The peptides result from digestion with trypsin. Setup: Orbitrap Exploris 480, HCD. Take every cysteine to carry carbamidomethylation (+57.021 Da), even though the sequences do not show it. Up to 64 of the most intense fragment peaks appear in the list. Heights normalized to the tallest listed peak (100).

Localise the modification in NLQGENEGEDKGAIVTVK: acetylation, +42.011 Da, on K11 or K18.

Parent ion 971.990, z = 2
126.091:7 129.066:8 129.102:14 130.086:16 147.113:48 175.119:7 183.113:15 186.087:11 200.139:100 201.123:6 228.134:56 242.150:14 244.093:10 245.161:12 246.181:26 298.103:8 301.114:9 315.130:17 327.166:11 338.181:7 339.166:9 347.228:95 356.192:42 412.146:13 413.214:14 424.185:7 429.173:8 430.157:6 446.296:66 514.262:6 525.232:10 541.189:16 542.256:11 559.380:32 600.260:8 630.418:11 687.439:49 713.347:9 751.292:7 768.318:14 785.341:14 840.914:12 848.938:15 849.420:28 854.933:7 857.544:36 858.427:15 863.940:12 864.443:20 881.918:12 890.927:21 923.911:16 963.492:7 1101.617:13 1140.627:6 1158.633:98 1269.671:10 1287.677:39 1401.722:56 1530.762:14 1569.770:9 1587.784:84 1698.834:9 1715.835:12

The modification resides on K11; written in full, NLQGENEGEDK(ac)GAIVTVK. The modification must be on K11, not on K18, to fit y3 at 347.228, y4 at 446.296 and y7 at 687.439.

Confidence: good, 90%
Matched peaks: K(ac)-NH3 immonium 126.091, internal GA 129.066, y1-H2O 129.102, y1-NH3 130.086, y1 147.113, internal VT-H2O 183.113, internal QG 186.087, a2 200.139, internal VT 201.123, b2 228.134, internal LQ 242.150, internal EN 244.093, y2 246.181, internal GEN 301.114, internal QGE 315.130, b3-H2O 338.181, b3-NH3 339.166, y3 347.228, b3 356.192, b4 413.214, internal QGEN 429.173, internal GENE 430.157, y4 446.296, a5 514.262, b5-NH3 525.232, b5 542.256, y5 559.380, y6 630.418, y7 687.439, b7-NH3 768.318, b7 785.341, y16-H2O 2+ 849.420, y8 857.544, y16 2+ 858.427, y10 1101.617, y11-H2O 1140.627, y11 1158.633, y12-H2O 1269.671, y12 1287.677, y13 1401.722, y14 1530.762, y15-H2O 1569.770, y15 1587.784, y16 1715.835